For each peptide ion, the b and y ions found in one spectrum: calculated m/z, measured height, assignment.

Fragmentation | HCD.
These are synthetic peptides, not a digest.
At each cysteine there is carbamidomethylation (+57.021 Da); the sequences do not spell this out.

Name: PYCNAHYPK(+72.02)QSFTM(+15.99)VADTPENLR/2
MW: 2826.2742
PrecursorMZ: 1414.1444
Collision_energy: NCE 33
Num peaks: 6
175.119 24 y1
261.123 20 b2
402.246 16 y3
628.341 33 y5
729.389 100 y6
915.453 18 y8

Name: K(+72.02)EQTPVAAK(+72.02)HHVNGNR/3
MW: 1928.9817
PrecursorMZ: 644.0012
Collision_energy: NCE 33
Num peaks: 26
175.119 10 y1
330.166 30 b2
346.183 3 y3
348.680 4 y6²⁺
417.210 6 y7²⁺
458.225 17 b3
460.226 14 y4
517.268 6 y8²⁺
552.786 11 y9²⁺
559.295 15 y5
588.305 23 y10²⁺
637.839 4 y11²⁺
686.354 100 b11²⁺
686.366 100 y12²⁺
696.354 35 y6
736.889 21 y13²⁺
792.910 24 b13²⁺
800.919 11 y14²⁺
833.413 31 y7
865.440 11 y15²⁺
1033.529 12 y8
1104.566 10 y9
1175.603 15 y10
1274.671 2 y11
1371.702 11 b11
1371.724 11 y12

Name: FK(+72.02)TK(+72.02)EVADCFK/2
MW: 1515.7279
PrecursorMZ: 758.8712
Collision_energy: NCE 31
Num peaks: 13
147.113 92 y1
294.181 38 y2
348.192 100 b2
439.237 11 b6²⁺
449.239 32 b3
532.269 2 b8²⁺
569.239 3 y4
612.284 6 b9²⁺
649.356 2 b4
685.818 8 b10²⁺
778.398 13 b5
1068.503 10 y8
1369.667 7 y10

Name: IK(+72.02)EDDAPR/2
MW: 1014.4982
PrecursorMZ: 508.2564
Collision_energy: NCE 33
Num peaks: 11
175.119 47 y1
272.172 18 y2
314.207 18 b2
343.209 36 y3
421.201 3 b7²⁺
443.250 2 b3
451.714 14 y7²⁺
458.236 21 y4
573.263 27 y5
702.305 100 y6
902.421 52 y7

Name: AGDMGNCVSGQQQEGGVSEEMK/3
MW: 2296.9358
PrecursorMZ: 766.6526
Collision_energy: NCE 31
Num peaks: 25
129.066 18 b2
147.113 30 y1
244.093 62 b3
278.153 35 y2
375.133 3 b4
390.184 2 y7²⁺
407.196 14 y3
418.695 3 y8²⁺
432.155 4 b5
483.216 4 y9²⁺
536.238 14 y4
546.198 5 b6
623.271 44 y5
706.228 12 b7
722.339 33 y6
779.360 24 y7
805.297 20 b8
836.382 100 y8
892.329 8 b9
965.424 37 y9
1085.446 4 y20²⁺
1093.483 31 y10
1221.542 5 y11
1462.569 2 b14
1519.590 1 b15

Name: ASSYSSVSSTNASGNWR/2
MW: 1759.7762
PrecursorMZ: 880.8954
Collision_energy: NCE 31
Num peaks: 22
159.076 10 b2
175.119 53 y1
246.108 4 b3
361.198 11 y2
409.172 2 b4
475.241 1 y3
496.204 1 b5
532.263 11 y4
540.247 2 y10²⁺
583.236 3 b6
619.295 20 y5
682.304 7 b7
690.332 19 y6
769.336 1 b8
804.375 18 y7
905.422 24 y8
957.416 1 b10
992.454 38 y9
1079.486 100 y10
1178.555 30 y11
1265.587 35 y12
1352.619 35 y13

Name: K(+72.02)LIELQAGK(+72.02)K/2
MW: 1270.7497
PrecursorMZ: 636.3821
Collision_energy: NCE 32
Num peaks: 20
147.113 14 y1
314.207 57 b2
347.229 10 y2
358.719 1 y6²⁺
404.250 20 y3
423.240 1 y7²⁺
427.292 33 b3
475.287 26 y4
536.324 1 y9²⁺
556.334 9 b4
603.346 16 y5
669.418 2 b5
716.430 30 y6
797.477 1 b6
845.473 57 y7
868.514 1 b7
925.535 1 b8
958.557 100 y8
1071.641 18 y9
1125.651 1 b9

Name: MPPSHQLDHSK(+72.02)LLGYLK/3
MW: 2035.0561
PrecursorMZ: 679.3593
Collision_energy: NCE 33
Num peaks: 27
147.113 47 y1
229.101 18 b2
260.197 35 y2
326.153 7 b3
423.260 6 y3
480.282 26 y4
522.240 2 b9²⁺
565.832 10 y9²⁺
593.366 17 y5
623.346 3 y10²⁺
665.814 7 b11²⁺
706.450 15 y6
722.356 6 b12²⁺
743.917 5 y12²⁺
778.898 3 b13²⁺
807.409 5 b14²⁺
812.446 26 y13²⁺
855.962 21 y14²⁺
904.489 100 y15²⁺
906.414 4 b8
906.566 9 y7
953.015 37 y16²⁺
993.598 21 y8
1130.657 15 y9
1245.684 15 y10
1358.768 13 y11
1486.826 7 y12

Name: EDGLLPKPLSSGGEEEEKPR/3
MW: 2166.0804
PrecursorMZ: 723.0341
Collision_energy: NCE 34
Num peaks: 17
175.119 100 y1
245.077 29 b2
272.172 39 y2
302.098 31 b3
415.182 21 b4
529.309 18 y4
559.260 20 y10²⁺
658.352 19 y5
707.844 85 y13²⁺
771.892 25 y14²⁺
787.394 23 y6
820.418 41 y15²⁺
876.960 21 y16²⁺
1030.480 28 y9
1117.512 20 y10
1204.544 17 y11
1414.681 74 y13

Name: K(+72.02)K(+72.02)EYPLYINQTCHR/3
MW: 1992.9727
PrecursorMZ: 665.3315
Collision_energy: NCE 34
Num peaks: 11
175.119 86 y1
201.123 7 b2²⁺
312.178 12 y2
347.176 5 b4²⁺
395.703 14 b5²⁺
401.239 43 b2
530.282 52 b3
693.345 100 b4
790.398 14 b5
903.482 84 b6
1066.546 29 b7